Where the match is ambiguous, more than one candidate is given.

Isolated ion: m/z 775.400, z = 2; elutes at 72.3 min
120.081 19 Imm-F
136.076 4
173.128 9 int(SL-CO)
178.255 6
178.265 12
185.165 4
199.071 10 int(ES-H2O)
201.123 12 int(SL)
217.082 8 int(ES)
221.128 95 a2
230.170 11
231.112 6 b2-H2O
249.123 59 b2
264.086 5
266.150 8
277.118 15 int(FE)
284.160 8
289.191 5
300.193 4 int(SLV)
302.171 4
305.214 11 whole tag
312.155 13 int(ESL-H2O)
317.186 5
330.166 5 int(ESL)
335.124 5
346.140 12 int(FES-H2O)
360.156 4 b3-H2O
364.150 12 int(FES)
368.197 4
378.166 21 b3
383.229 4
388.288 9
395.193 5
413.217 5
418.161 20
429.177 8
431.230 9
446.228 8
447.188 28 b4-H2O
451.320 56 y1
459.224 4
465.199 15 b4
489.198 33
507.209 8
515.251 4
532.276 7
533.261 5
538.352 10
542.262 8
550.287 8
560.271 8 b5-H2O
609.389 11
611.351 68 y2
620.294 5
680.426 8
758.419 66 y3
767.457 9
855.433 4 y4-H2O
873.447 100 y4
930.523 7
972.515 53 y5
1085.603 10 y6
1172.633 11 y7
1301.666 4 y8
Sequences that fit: {"TFESLVDFC(cam)K(tmtpro)": "secure"}
Modified residues: carbamidomethylation on C9 and a TMTpro tag on K10
Elemental formula: C64[13C]7H109N13[15N]2O21S
Bonds covered: 8 of 9
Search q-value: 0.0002
Species: Mus musculus
Neutral mass: 1548.785 Da
Order taken from the database: T1-F2

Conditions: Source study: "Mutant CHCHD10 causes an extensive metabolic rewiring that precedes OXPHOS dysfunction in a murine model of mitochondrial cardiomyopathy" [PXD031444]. Sample from Mus musculus. Experimental condition: material: heart. Digestion: trypsin. Fragmentation was carried out by HCD, with Orbitrap Fusion Lumos as the instrument.